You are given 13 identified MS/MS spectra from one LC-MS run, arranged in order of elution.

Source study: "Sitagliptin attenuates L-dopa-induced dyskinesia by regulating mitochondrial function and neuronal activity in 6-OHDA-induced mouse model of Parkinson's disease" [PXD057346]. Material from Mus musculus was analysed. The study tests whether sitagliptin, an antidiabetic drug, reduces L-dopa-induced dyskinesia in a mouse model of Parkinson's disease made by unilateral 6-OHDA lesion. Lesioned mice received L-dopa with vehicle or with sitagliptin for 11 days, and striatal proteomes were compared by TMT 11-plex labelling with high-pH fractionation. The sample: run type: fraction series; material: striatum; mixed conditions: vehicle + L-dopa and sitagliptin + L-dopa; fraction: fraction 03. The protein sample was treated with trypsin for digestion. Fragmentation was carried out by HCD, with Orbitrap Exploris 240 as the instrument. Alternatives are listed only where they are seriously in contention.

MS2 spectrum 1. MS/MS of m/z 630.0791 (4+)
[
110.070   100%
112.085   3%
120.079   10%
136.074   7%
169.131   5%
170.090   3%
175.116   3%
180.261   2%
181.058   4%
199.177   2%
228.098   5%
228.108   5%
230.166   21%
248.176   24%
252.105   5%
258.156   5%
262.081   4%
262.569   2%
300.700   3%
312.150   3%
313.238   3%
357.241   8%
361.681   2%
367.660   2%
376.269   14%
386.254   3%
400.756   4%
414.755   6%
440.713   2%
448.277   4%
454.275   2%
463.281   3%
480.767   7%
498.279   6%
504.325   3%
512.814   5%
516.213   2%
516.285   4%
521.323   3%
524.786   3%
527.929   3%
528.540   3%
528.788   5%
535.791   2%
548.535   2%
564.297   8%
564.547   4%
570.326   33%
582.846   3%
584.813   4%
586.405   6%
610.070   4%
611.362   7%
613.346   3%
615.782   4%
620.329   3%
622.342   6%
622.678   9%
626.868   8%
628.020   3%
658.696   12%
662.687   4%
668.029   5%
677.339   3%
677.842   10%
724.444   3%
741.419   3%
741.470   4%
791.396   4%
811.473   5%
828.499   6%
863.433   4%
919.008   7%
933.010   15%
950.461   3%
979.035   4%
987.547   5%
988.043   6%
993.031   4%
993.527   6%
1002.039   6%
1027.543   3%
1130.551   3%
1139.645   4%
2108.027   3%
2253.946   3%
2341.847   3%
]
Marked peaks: y4 = 516.213, b2 2+ = 258.156, b4 = 741.470, b5 = 828.499, b5 2+ = 414.755, b6 2+ = 463.281, b7 2+ = 512.814, b8 = 1139.645, b8 2+ = 570.326, b9 2+ = 626.868, b14 2+ = 933.010, b14 3+ = 622.342, b15 3+ = 668.029, b2-NH3 = 498.279, b3-NH3 = 611.362, b4-NH3 = 724.444, b5-NH3 = 811.473, b6-H2O 2+ = 454.275, b15-NH3 2+ = 993.031, int. NH = 252.105, int. NM[Oxidation] = 262.081, int. PVD = 312.150, immonium H = 110.070, immonium R-NH3 = 112.085, cleaved tag = 230.166, b14 3+ isotope = 622.678, b15-NH3 2+ isotope = 993.527
Likeliest peptide: [TMT6plex]-REILSPVDIIDRNNHHNM[Oxidation]V
ID confidence: 0.99
Formula: C104[13C]4H178N33[15N]O33S
Calculated monoisotopic mass: 2516.3121 Da
Protein match: Phospholipid phosphatase 3 (Plpp3, Q99JY8)
Protein positions: 294-312
Taxon: Mus musculus

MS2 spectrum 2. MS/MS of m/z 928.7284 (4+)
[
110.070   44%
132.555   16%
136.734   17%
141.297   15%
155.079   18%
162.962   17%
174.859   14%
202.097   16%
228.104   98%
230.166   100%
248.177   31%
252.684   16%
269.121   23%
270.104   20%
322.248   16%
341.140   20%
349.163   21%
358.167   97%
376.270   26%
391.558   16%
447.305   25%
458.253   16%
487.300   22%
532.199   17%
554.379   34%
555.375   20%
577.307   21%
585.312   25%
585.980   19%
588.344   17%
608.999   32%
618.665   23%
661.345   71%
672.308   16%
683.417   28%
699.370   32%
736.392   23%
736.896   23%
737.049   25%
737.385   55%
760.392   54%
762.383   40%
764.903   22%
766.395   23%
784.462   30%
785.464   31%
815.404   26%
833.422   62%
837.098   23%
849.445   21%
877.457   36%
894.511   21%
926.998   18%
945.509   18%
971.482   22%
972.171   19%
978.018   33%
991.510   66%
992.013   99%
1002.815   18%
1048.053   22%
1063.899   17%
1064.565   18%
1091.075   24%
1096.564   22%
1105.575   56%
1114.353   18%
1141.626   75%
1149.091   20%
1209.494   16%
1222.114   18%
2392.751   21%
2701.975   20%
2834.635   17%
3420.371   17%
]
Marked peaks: y4 = 358.167, y7 = 945.509, y9 = 1141.626, b3 = 577.307, b5 = 762.383, b6 = 833.422, b10 2+ = 736.392, b11 2+ = 764.903, b14 2+ = 877.457, b14 3+ = 585.312, b15 2+ = 926.998, b16 2+ = 991.510, b16 3+ = 661.345, b17 2+ = 1048.053, b18 3+ = 737.049, b20 2+ = 1222.114, y4-NH3 = 341.140, y16-NH3 2+ = 971.482, b6-H2O = 815.404, b18-NH3 2+ = 1096.564, int. PGN = 269.121, int. PVK[TMT6plex] = 554.379, int. K[TMT6plex]ET = 588.344, int. PVK[TMT6plex]E = 683.417, int. PVK[TMT6plex]ET = 784.462, immonium H = 110.070, cleaved tag = 230.166, b10 2+ isotope = 736.896, b18 3+ isotope = 737.385, int. PVK[TMT6plex]ET isotope = 785.464, b16 2+ isotope = 992.013
Likeliest peptide: [TMT6plex]-AFEGQAHSGK[TMT6plex]GPAGVELNSM[Oxidation]QPVK[TMT6plex]ETPGNA
ID confidence: 0.90
Formula: C152[13C]12H262N41[15N]3O51S
Calculated monoisotopic mass: 3710.9295 Da
Protein match: Solute carrier family 2, facilitated glucose transporter member 3 (Slc2a3, P32037)
Protein positions: 464-493
Taxon: Mus musculus

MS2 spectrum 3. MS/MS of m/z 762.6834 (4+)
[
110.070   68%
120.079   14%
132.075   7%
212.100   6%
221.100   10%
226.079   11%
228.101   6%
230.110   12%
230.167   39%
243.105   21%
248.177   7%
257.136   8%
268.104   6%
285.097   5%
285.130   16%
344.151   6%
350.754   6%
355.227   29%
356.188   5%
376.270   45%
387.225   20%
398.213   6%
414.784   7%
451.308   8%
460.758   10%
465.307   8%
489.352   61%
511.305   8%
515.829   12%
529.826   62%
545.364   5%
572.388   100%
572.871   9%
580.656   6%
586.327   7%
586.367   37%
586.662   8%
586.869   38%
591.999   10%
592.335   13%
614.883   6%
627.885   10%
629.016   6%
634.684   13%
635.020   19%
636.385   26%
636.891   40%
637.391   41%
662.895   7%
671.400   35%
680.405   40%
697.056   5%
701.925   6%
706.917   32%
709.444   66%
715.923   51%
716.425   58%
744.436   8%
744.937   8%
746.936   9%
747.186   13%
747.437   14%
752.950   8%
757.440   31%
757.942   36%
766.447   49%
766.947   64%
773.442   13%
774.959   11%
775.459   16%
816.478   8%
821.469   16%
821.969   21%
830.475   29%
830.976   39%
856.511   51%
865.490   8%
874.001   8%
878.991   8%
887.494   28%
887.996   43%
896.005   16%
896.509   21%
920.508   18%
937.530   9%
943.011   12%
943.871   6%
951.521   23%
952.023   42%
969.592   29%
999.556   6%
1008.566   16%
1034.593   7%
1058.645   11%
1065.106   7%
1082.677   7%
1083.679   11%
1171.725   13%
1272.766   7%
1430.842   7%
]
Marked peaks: y1 = 376.270, y2 = 489.352, y3 = 636.385, y4 = 773.442, y4 2+ = 387.225, y5 = 920.508, y5 2+ = 460.758, b2 2+ = 350.754, b3 2+ = 414.784, b4 2+ = 465.307, b5 = 1058.645, b5 2+ = 529.826, b6 = 1171.725, b6 2+ = 586.367, b7 = 1272.766, b7 2+ = 636.891, b8 2+ = 680.405, b9 = 1430.842, b9 2+ = 715.923, b10 2+ = 766.447, b11 2+ = 830.475, b12 2+ = 887.494, b13 2+ = 951.521, y3-CH4SO = 572.388, y4-CH4SO = 709.444, y4-CH4SO 2+ = 355.227, y5-CH4SO = 856.511, y6-CH4SO = 969.592, y7-CH4SO = 1082.677, b7-H2O 2+ = 627.885, b8-H2O 2+ = 671.400, b9-H2O 2+ = 706.917, b10-H2O 2+ = 757.440, b11-H2O 2+ = 821.469, b11-NH3 2+ = 821.969, b13-NH3 2+ = 943.011, b14-NH3 2+ = 999.556, int. QT-H2O = 212.100, int. QT = 230.110, int. QN = 243.105, int. FH-CO = 257.136, int. HM[Oxidation] = 285.097, int. FH = 285.130, int. TQN = 344.151, int. NQL = 356.188, int. LFH = 398.213, immonium H = 110.070, immonium F = 120.079, cleaved tag = 230.167, b6 2+ isotope = 586.869, b7 2+ isotope = 637.391, b9 2+ isotope = 716.425, b10-H2O 2+ isotope = 757.942, b10 2+ isotope = 766.947, b11 2+ isotope = 830.976, b12 2+ isotope = 887.996, b13 2+ isotope = 952.023
Likeliest peptide: [TMT6plex]-LK[TMT6plex]QTEITSATQNQLLFHM[Oxidation]LK[TMT6plex]
ID confidence: 0.99
Formula: C128[13C]12H234N31[15N]3O38S
Calculated monoisotopic mass: 3046.7458 Da
Protein match: Kinesin-like protein KIF21A (Kif21a, Q9QXL2)
Protein positions: 1071-1090
Taxon: Mus musculus

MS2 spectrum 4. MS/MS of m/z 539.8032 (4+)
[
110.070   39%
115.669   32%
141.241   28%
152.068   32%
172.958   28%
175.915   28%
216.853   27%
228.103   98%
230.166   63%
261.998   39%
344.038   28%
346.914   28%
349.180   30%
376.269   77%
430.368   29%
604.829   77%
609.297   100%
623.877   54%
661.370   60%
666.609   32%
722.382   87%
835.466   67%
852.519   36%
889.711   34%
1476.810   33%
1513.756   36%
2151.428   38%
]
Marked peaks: y1 = 376.269, y6 2+ = 604.829, y7 2+ = 661.370, b3 = 609.297, b4 = 722.382, b5 = 835.466, cleaved tag = 230.166
Likeliest peptide: [TMT6plex]-YESLLLEADC[Carbamidomethyl]K[TMT6plex]K[TMT6plex]
ID confidence: 0.90
Formula: C88[13C]12H165N18[15N]3O28S
Calculated monoisotopic mass: 2155.2167 Da
Protein match: Fucose mutarotase (Fuom, Q8R2K1)
Protein positions: 98-109
Taxon: Mus musculus

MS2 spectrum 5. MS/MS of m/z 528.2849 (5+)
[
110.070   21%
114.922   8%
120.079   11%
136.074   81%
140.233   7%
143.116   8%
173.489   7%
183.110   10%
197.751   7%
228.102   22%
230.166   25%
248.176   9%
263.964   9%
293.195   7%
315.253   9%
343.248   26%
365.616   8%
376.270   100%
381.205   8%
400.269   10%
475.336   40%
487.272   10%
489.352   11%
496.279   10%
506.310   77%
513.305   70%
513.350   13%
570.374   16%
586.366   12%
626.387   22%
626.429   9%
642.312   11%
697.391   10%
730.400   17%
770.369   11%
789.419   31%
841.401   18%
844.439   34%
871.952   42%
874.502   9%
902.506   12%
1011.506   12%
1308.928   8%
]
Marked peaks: y1 = 376.270, y2 = 475.336, b1 = 343.248, b2 = 506.310, b5 = 789.419, b6 = 902.506, b14 2+ = 871.952, y3-NH3 = 586.366, a1 = 315.253, immonium Y = 136.074, cleaved tag = 230.166
Likeliest peptide: [TMT6plex]-LYPEGLAQLARADDYEQVK[TMT6plex]
ID confidence: 0.90
Formula: C113[13C]8H191N27[15N]2O36
Calculated monoisotopic mass: 2636.4216 Da
Protein match: V-type proton ATPase subunit d 1 (Atp6v0d1, P51863)
Protein positions: 247-265
Taxon: Mus musculus
Looks chimeric with: [TMT6plex]-GLLGC[Carbamidomethyl]NIIPLQR [z=3] - b2 = 400.269, y4 = 513.305, b3 = 513.350, b4 = 570.374, y5 = 626.387, b5 = 730.400, b6 = 844.439

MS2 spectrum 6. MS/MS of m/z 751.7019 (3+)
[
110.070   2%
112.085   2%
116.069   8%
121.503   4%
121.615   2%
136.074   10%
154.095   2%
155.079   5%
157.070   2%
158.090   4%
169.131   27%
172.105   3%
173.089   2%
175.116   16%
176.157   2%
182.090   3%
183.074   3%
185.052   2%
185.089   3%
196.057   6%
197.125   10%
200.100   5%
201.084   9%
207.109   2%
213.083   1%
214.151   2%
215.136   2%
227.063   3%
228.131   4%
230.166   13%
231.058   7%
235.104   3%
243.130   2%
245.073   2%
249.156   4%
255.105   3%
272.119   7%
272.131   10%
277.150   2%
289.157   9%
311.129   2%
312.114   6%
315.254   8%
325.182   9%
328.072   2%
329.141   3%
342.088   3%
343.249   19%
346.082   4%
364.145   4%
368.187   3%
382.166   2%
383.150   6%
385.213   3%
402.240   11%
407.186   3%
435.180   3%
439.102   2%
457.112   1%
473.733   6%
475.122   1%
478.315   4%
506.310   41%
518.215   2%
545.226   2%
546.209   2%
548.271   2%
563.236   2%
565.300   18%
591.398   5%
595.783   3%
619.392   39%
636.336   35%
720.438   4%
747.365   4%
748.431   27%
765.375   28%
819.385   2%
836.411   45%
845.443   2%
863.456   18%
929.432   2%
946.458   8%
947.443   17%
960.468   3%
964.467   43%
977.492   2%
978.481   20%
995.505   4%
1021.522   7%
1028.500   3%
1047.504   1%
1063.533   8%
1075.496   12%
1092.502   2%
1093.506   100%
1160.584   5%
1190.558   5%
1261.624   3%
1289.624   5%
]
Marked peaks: y1 = 175.116, y2 = 289.157, y3 = 402.240, y4 = 565.300, y5 = 636.336, y6 = 765.375, y7 = 836.411, y8 = 964.467, y9 = 1063.533, y10 = 1160.584, b1 = 343.249, b2 = 506.310, b3 = 619.392, b4 = 748.431, b5 = 863.456, b6 = 978.481, b7 = 1093.506, b8 = 1190.558, b9 = 1289.624, y1-NH3 = 158.090, y2-NH3 = 272.131, y3-NH3 = 385.213, y4-NH3 = 548.271, y6-H2O = 747.365, y7-NH3 = 819.385, y8-H2O = 946.458, y8-NH3 = 947.443, y8-H2O 2+ = 473.733, b5-H2O = 845.443, b6-H2O = 960.468, b7-H2O = 1075.496, a1 = 315.254, a2 = 478.315, a3 = 591.398, a4 = 720.438, a9 = 1261.624, int. PV-CO = 169.131, int. QA-CO = 172.105, int. AE-CO = 173.089, int. AE-H2O = 183.074, int. DP-CO = 185.089, int. PV = 197.125, int. QA = 200.100, int. AE = 201.084, int. AY-CO = 207.109, int. DP = 213.083, int. LE-CO = 215.136, int. ED-H2O = 227.063, int. VQ = 228.131, int. DD = 231.058, int. AY = 235.104, int. LE = 243.130, int. ED = 245.073, int. YL-CO = 249.156, int. AEA = 272.119, int. YL = 277.150, int. QAE-H2O = 311.129, int. PVQ = 325.182, int. QAE = 329.141, int. DDD = 346.082, int. EAY = 364.145, int. AEAY = 435.180, int. EDDD = 475.122, immonium R-NH3 = 112.085, immonium Y = 136.074, cleaved tag = 230.166
Likeliest peptide: [TMT6plex]-LYLEDDDPVQAEAYINR
ID confidence: 0.99
Formula: C97[13C]4H154N23[15N]O34
Calculated monoisotopic mass: 2252.1164 Da
Protein match: COP9 signalosome complex subunit 4 (Cops4, O88544)
Protein positions: 154-170
Taxon: Mus musculus

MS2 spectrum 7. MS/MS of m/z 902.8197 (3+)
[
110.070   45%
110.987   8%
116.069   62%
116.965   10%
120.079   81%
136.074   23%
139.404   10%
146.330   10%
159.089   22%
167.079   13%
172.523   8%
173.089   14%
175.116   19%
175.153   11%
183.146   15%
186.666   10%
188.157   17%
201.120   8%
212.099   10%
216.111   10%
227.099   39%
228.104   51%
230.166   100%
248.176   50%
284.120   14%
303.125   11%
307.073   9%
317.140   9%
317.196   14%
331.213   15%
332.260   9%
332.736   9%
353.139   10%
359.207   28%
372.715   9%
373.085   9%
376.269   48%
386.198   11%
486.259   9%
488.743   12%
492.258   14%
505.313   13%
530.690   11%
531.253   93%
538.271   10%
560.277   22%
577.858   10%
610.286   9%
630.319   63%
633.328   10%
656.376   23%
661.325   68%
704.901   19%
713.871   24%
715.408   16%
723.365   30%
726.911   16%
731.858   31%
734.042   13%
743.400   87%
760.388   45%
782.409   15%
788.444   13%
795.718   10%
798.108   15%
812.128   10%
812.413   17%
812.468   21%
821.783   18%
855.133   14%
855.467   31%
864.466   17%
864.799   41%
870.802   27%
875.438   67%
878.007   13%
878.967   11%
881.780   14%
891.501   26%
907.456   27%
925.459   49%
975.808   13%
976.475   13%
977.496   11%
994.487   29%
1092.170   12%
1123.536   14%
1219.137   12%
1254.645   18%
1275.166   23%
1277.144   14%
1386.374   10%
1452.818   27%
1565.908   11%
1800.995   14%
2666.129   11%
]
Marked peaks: y1 = 116.069, y9 = 925.459, y12 = 1452.818, y12 2+ = 726.911, y13 = 1565.908, b1 = 359.207, b3 = 560.277, b4 = 661.325, b5 = 760.388, b6 = 907.456, b7 = 994.487, b9 = 1254.645, b12 2+ = 891.501, y2-H2O = 227.099, b7-H2O = 976.475, b8-H2O = 1123.536, a1 = 331.213, a4 = 633.328, int. SNT = 303.125, immonium F = 120.079, cleaved tag = 230.166
Likeliest peptide: [TMT6plex]-ESNTVFSFLGLK[TMT6plex]PRPASTAEP
ID confidence: 0.90
Formula: C117[13C]8H198N28[15N]2O36
Calculated monoisotopic mass: 2705.4794 Da
Protein match: SH3 domain-binding glutamic acid-rich-like protein 2 (Sh3bgrl2, Q8BG73)
Protein positions: 87-107
Taxon: Mus musculus

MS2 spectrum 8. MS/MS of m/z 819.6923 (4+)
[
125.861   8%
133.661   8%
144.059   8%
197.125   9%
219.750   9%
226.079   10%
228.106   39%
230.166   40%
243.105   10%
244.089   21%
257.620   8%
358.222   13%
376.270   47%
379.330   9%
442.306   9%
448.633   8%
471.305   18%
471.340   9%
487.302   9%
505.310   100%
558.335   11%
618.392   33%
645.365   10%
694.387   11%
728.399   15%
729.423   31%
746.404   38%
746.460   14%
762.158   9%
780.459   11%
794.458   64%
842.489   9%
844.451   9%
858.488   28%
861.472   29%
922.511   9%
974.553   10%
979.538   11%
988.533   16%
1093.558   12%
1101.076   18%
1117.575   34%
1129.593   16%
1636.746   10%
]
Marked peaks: y1 = 376.270, y2 = 505.310, y3 = 618.392, y5 = 861.472, y6 = 974.553, b1 = 358.222, b2 = 471.305, b3 = 558.335, b4 = 645.365, b7 = 988.533, b8 = 1117.575, b10 2+ = 794.458, b11 2+ = 858.488, b12 2+ = 922.511, b13 2+ = 979.538, b15 2+ = 1101.076, y2-H2O = 487.302, y4-NH3 = 729.423, y5-NH3 = 844.451, b5-H2O = 728.399, int. QN = 243.105, int. QD = 244.089, int. LK[TMT6plex] = 471.340, cleaved tag = 230.166
Likeliest peptide: [TMT6plex]-QLSSTIEELK[TMT6plex]QQNQDTLDQLEK[TMT6plex]
ID confidence: 0.99
Formula: C132[13C]12H242N33[15N]3O49
Calculated monoisotopic mass: 3274.7865 Da
Protein match: Golgin subfamily A member 2 (Golga2, Q921M4)
Protein positions: 175-196
Taxon: Mus musculus

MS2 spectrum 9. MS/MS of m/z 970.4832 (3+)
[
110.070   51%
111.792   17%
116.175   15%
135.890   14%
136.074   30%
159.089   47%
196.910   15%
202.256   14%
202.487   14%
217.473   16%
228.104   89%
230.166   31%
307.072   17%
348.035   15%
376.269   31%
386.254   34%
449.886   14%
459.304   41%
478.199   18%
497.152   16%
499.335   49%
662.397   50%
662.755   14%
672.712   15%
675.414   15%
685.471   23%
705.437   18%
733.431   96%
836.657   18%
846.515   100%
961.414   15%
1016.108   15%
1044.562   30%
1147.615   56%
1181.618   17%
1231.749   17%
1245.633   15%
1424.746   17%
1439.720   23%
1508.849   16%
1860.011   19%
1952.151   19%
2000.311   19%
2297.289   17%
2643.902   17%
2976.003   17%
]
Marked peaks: y1 = 376.269, b2 = 386.254, b3 = 499.335, b4 = 662.397, b5 = 733.431, b6 = 846.515, b8 = 1147.615, b10 = 1439.720, y2-CH4SO = 459.304, y4-CH4SO = 685.471, y7-CH4SO = 1044.562, y8-CH4SO = 1181.618, a5 = 705.437, int. PQHD = 478.199, int. HDDE = 497.152, immonium H = 110.070, immonium Y = 136.074, immonium W = 159.089, cleaved tag = 230.166
Likeliest peptide: [TMT6plex]-GVIYALWDYEPQHDDELLM[Oxidation]K[TMT6plex]
ID confidence: 0.90
Formula: C128[13C]8H203N27[15N]2O39S
Calculated monoisotopic mass: 2908.4723 Da

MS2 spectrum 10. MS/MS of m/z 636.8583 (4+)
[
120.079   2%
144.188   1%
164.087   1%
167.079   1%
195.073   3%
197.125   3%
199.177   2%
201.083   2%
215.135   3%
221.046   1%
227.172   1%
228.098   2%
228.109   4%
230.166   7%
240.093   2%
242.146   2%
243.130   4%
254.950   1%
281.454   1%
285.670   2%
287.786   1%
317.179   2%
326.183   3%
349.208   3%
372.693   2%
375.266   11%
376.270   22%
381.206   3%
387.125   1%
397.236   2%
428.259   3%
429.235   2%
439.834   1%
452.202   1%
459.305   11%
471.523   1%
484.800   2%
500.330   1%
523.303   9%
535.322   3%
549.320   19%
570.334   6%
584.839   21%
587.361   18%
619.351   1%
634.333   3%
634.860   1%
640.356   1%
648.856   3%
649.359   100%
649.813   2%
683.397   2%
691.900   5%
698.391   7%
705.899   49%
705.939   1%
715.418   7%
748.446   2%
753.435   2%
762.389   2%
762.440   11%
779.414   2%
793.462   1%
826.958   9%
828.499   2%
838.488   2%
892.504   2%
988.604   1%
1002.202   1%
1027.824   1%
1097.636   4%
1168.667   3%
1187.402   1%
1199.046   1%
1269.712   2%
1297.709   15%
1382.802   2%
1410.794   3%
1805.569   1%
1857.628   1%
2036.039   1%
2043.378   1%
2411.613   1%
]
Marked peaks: y1 = 376.270, y2 = 523.303, y3 2+ = 326.183, y4 = 779.414, y5 = 892.504, b5 2+ = 428.259, b6 2+ = 484.800, b7 = 1097.636, b7 2+ = 549.320, b8 = 1168.667, b8 2+ = 584.839, b9 = 1297.709, b9 2+ = 649.359, b10 = 1410.794, b10 2+ = 705.899, b11 2+ = 762.440, b12 2+ = 826.958, y2-CH4SO = 459.305, y3-CH4SO = 587.361, y3-NH3 = 634.333, y4-CH4SO = 715.418, y4-NH3 = 762.389, y5-CH4SO = 828.499, b5-NH3 = 838.488, b9-H2O 2+ = 640.356, b11-H2O 2+ = 753.435, a9 = 1269.712, a10 = 1382.802, int. LL-CO = 199.177, int. EA = 201.083, int. EL-CO = 215.135, int. LL = 227.172, int. LQ = 242.146, int. EL = 243.130, cleaved tag = 230.166
Likeliest peptide: [TMT6plex]-LRVQELEAELLELQQM[Oxidation]K[TMT6plex]
ID confidence: 0.99
Formula: C106[13C]8H196N26[15N]2O34S
Calculated monoisotopic mass: 2543.4399 Da
Protein match: Cerebellar degeneration-related protein 2-like (Cdr2l, A2A6T1)
Protein positions: 242-258
Taxon: Mus musculus

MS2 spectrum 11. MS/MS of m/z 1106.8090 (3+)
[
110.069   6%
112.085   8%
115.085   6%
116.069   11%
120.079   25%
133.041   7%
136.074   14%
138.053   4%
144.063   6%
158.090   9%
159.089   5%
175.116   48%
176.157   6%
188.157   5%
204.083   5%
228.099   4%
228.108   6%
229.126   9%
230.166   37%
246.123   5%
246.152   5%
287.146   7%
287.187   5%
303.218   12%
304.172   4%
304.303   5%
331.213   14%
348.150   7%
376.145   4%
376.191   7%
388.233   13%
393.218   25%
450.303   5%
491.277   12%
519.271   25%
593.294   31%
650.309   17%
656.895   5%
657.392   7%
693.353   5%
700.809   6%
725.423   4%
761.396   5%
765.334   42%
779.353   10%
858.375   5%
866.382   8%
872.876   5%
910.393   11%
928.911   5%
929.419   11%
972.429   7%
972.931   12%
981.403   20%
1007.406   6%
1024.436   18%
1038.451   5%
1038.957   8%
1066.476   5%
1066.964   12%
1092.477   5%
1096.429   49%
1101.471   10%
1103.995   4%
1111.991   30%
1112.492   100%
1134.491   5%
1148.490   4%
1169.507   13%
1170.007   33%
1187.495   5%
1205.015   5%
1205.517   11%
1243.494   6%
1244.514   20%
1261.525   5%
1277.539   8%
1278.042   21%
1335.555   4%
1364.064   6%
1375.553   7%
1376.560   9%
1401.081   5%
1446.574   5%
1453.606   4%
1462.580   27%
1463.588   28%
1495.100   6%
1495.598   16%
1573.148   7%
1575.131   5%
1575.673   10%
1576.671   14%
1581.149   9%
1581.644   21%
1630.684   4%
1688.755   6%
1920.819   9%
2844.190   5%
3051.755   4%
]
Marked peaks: y1 = 175.116, y2 = 246.152, y3 = 393.218, y5 = 593.294, y7 = 779.353, y8 = 910.393, y9 = 1024.436, y10 = 1187.495, y11 = 1244.514, y12 = 1375.553, y13 = 1462.580, y14 = 1575.673, y15 = 1688.755, y18 2+ = 1038.451, y19 2+ = 1111.991, y20 2+ = 1169.507, y22 2+ = 1277.539, b1 = 331.213, b2 = 388.233, b3 = 519.271, b4 = 650.309, b5 = 765.334, b6 = 866.382, b7 = 981.403, b8 = 1096.429, b9 = 1243.494, b14 2+ = 928.911, b15 2+ = 972.429, b19 2+ = 1205.015, b24 2+ = 1463.588, y1-NH3 = 158.090, y2-NH3 = 229.126, y3-NH3 = 376.191, y9-NH3 = 1007.406, b11-NH3 = 1453.606, b20-H2O 2+ = 1261.525, a1 = 303.218, a3 = 491.277, int. FR = 304.172, int. AEF = 348.150, immonium R-NH3 = 112.085, immonium F = 120.079, immonium C(cam) = 133.041, immonium Y = 136.074, cleaved tag = 230.166, b15 2+ isotope = 972.931, y18 2+ isotope = 1038.957, y20 2+ isotope = 1170.007, b19 2+ isotope = 1205.517, y22 2+ isotope = 1278.042, y12 isotope = 1376.560, y14 isotope = 1576.671
Likeliest peptide: [TMT6plex]-TGMMDTDDFRAC[Carbamidomethyl]LISMGYNMGEAEFAR
ID confidence: 0.99
Formula: C136[13C]4H217N36[15N]O46S5
Calculated monoisotopic mass: 3317.4487 Da
Protein match: F-actin cross-linking protein (Actn1, A1BN54)
Protein positions: 763-789
Taxon: Mus musculus

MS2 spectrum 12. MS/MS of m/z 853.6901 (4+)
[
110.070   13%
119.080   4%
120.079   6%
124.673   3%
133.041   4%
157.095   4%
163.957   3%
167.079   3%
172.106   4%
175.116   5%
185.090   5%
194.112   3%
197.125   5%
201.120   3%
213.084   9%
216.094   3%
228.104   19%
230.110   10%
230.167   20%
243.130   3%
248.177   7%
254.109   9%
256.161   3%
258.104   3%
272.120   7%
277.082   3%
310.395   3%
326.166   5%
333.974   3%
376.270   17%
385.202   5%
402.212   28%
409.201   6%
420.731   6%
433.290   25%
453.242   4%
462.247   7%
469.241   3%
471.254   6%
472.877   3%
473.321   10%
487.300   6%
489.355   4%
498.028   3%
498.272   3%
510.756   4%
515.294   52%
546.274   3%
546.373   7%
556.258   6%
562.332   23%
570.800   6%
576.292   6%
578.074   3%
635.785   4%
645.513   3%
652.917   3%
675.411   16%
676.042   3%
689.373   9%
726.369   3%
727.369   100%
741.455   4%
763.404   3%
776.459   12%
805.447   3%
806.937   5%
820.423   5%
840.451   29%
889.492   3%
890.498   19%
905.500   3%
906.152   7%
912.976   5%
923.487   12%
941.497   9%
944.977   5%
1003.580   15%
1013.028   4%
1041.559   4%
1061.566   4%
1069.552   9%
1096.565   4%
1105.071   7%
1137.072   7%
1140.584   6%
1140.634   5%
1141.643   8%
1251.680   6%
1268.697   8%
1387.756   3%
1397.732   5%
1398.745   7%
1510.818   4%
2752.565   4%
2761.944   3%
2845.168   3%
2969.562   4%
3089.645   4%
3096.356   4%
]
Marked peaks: y1 = 376.270, y2 = 433.290, y3 = 562.332, y4 = 675.411, y5 = 776.459, y6 = 890.498, y7 = 1003.580, y8 = 1140.634, y9 = 1268.697, y10 = 1397.732, y11 = 1510.818, b2 = 402.212, b3 = 515.294, b5 = 727.369, b6 = 840.451, b7 = 941.497, b8 = 1069.552, b9 = 1140.584, y9-NH3 = 1251.680, b7-H2O = 923.487, a3 = 487.300, a8 = 1041.559, int. PS-CO = 157.095, int. PS-H2O = 167.079, int. PS = 185.090, int. SL = 201.120, int. PD = 213.084, int. NT = 216.094, int. TQ = 230.110, int. LE = 243.130, int. PSS-H2O = 254.109, int. EQ = 258.104, int. PSS = 272.120, int. M[Oxidation]E = 277.082, int. DIP = 326.166, int. PSSL = 385.202, immonium H = 110.070, cleaved tag = 230.167, y10 isotope = 1398.745
Likeliest peptide: [TMT6plex]-GDIPDLTQAPSSLM[Oxidation]ETLEQHLNTLEGK[TMT6plex]
ID confidence: 0.99
Formula: C141[13C]8H245N35[15N]2O51S
Calculated monoisotopic mass: 3410.7645 Da
Protein match: Clathrin coat assembly protein AP180 (Snap91, Q61548)
Protein positions: 262-288
Taxon: Mus musculus

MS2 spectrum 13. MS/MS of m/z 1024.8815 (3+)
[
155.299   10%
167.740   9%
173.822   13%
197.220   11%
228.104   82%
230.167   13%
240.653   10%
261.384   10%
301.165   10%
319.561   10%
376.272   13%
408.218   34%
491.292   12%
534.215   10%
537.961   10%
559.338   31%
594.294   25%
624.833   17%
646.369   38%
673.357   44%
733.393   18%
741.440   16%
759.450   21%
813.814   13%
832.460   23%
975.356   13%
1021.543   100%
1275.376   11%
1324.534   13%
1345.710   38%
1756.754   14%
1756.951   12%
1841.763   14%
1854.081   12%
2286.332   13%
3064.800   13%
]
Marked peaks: y1 = 376.272, y2 = 491.292, y4 = 733.393, y5 = 832.460, y9 2+ = 624.833, y10 = 1345.710, y10 2+ = 673.357, b3 = 559.338, b4 = 646.369, b5 = 759.450, b7 = 1021.543, y5-NH3 2+ = 408.218, b5-H2O = 741.440, int. PPVNW = 594.294, cleaved tag = 230.167
Likeliest peptide: [TMT6plex]-MVVSIFDPPVNWLPPGYVVNQDK[TMT6plex]
ID confidence: 0.90
Formula: C139[13C]8H224N30[15N]2O37S
Calculated monoisotopic mass: 3071.6560 Da
Protein match: Endoribonuclease Dicer (Dicer1, Q8R418)
Protein positions: 1369-1391
Taxon: Mus musculus